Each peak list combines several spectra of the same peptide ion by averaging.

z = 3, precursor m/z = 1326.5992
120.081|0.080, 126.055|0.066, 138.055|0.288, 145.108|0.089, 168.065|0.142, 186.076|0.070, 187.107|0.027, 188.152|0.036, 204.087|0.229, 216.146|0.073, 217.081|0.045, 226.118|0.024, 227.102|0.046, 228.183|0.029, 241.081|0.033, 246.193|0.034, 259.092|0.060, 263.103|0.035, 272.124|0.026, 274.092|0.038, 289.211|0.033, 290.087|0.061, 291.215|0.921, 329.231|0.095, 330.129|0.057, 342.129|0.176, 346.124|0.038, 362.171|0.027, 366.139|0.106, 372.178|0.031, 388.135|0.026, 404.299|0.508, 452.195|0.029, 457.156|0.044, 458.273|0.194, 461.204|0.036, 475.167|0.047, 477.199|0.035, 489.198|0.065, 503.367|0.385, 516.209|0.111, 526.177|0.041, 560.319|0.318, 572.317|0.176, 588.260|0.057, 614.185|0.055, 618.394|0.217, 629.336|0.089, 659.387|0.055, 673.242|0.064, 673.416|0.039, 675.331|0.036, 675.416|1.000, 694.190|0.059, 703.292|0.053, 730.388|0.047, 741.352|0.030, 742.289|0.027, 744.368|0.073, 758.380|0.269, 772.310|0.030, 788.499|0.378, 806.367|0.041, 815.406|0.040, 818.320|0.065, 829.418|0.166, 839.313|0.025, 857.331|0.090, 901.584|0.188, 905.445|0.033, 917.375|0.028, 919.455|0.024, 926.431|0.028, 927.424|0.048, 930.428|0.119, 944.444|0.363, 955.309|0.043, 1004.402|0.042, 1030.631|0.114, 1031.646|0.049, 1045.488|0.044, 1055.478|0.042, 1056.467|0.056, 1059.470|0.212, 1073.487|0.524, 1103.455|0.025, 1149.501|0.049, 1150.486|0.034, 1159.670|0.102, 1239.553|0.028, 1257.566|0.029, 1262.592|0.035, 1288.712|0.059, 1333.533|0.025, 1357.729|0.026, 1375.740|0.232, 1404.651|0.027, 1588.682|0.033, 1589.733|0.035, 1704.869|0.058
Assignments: y5 at 675.416; y1 at 291.215; b9 at 1073.487; y2 at 404.299; y3 at 503.367; y6 at 788.499; b8 at 944.444; b6 at 758.380; y11 at 1375.740; y4 at 618.394; b3 at 458.273; y7 at 901.584; b4 at 572.317; DEP internal at 342.129; b7 at 829.418; y8 at 1030.631; y9 at 1159.670; b2 at 329.231; intact tag at 145.108; b5 at 629.336; Imm-F at 120.081; b1 at 216.146; PEDF internal at 489.198; EE internal at 259.092; y10 at 1288.712; y14 at 1704.869; VDD internal at 330.129; PEDFV internal at 588.260; b9-NH3 at 1056.467; PSFS[Phospho]D internal at 614.185; PEDFVD internal at 703.292; y8 isotope at 1031.646; b8-NH3 at 927.424; a6 at 730.388; SEEE internal at 475.167; EP internal at 227.102; SE internal at 217.081; a9 at 1045.488; DPED internal at 457.156; b9-H2O at 1055.478; SEE internal at 346.124; a1 at 188.152; EPSF internal at 461.204; DF internal at 263.103; DFVD internal at 477.199; b14-H3PO4 at 1588.682; EE-H2O internal at 241.081; EEL internal at 372.178; b6-NH3 at 741.352; b11 at 1257.566; b8-H2O at 926.431; b11-H2O at 1239.553; b12 at 1404.651; VS internal at 187.107; DFV internal at 362.171; y11-H2O at 1357.729; EEE internal at 388.135; GDV internal at 272.124
Matches:
1) [iTRAQ4plex]-ALENGEADEPSFS[Phospho]DPEDFVDDVSEEELLGDVLK[iTRAQ4plex], 0.90
2) [iTRAQ4plex]-ALENGEADEPS[Phospho]FSDPEDFVDDVSEEELLGDVLK[iTRAQ4plex], 0.05
PTMs: an iTRAQ 4-plex tag on the N-terminus, phosphorylation on S13 and an iTRAQ 4-plex tag on K33; Formula: C163[13C]6H258N37[15N]2O69P; Theoretical neutral mass: 3976.7758 Da; Bond coverage: 23 of 32; Taxon: Mus musculus; Residues whose order the peaks leave open: P10-S11, S13-V19, D20-V22

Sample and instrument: The sample analysed here came from Mus musculus. Fragmentation mode: HCD.